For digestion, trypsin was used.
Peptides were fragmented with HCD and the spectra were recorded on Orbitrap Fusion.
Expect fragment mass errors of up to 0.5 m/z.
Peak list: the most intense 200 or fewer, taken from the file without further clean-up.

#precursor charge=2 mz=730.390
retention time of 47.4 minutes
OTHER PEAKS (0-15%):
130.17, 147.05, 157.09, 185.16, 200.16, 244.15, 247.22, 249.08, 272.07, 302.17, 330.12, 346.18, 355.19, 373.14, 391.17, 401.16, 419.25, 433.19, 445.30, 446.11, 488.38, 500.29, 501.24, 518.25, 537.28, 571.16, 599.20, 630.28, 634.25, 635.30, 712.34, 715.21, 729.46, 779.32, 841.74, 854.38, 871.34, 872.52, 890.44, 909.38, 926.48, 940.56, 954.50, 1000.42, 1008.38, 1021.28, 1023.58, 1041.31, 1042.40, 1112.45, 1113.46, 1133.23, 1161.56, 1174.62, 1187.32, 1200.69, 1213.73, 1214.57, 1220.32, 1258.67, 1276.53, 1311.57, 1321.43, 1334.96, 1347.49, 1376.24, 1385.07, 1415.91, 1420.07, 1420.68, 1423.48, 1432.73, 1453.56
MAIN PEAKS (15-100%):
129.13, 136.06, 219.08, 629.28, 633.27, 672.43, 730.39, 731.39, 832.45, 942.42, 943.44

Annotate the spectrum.
y5 629.28, a2 219.08, y8 942.42, y1-H2O 129.13, y8 13C 943.44, y9 1041.31, b4-H2O 401.16, y5 13C 630.28, b2 247.22, y1 147.05, y10 1112.45, y11 1213.73, b4 419.25, y3 346.18, y7 871.34, b3-H2O 330.12, a4 391.17, b5-H2O 500.29, b6-H2O 571.16, y7 13C 872.52, b5 518.25, y9 13C 1042.40, y11 13C 1214.57, y7-NH3 854.38, y10 13C 1113.46

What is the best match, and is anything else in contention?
{"VFTAVANQPWAQK": 0.99}

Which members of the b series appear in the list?
b2, b4 and b5.

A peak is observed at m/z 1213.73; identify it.
m/z 1213.73 is y11: the last 11 residues (TAVANQPWAQK), charge 1+.